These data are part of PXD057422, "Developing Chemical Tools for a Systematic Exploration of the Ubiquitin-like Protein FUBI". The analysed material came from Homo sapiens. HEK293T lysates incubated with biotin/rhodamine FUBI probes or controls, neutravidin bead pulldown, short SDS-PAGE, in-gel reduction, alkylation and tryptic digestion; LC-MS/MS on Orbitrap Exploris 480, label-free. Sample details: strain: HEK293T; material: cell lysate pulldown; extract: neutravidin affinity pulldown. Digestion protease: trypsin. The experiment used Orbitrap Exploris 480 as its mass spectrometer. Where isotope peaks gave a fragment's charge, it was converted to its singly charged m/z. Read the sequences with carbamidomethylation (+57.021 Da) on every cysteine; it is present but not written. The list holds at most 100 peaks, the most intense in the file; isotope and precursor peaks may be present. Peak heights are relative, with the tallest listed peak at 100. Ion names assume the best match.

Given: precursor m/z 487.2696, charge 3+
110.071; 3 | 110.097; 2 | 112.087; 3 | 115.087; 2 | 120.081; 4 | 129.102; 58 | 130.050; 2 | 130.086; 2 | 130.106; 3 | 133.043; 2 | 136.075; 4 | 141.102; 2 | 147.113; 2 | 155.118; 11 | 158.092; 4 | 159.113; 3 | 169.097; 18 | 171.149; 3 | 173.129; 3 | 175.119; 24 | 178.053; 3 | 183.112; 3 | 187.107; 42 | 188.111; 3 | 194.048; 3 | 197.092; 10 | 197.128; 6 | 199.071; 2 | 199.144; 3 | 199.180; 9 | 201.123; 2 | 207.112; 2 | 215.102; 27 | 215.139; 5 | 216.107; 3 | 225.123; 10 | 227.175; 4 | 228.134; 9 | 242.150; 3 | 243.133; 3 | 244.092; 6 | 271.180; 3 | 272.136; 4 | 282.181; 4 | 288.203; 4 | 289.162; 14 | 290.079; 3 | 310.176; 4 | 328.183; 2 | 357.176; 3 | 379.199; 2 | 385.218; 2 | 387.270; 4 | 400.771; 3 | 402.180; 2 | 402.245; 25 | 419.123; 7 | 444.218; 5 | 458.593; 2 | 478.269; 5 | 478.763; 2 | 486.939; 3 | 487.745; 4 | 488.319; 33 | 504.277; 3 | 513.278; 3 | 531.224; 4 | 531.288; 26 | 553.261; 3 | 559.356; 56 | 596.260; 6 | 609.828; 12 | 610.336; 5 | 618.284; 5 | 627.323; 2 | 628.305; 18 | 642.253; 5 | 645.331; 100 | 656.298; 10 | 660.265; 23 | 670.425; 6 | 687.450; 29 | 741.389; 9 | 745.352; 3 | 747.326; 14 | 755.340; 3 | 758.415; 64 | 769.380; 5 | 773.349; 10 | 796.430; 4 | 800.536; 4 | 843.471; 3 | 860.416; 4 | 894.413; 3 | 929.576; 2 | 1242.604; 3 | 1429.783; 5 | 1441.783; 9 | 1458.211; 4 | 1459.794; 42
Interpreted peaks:
175.12	y1
288.20	y2
387.27	y3
559.36	y5
687.45	y6
800.54	y7
400.77	y7^2
929.58	y8
609.83	y10^2
242.15	b2
402.18	b3
531.22	b4
660.27	b5
773.35	b6
158.09	y1-NH3
271.18	y2-NH3
670.43	y6-NH3
225.12	b2-NH3
642.25	b5-H2O
755.34	b6-H2O
745.35	a6
1459.79	prec
419.12	internal CEE
112.09	Imm-R-NH3
133.04	Imm-C(cam)
Possible sequences:
1) [Delta:H(2)C(2)]-SKCEEIKATVIR 0.85
Mods: an acetaldehyde adduct on the N-terminus | Error: +0.4 ppm | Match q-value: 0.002 | Residues whose order the peaks leave open: S1-K2, A8-T9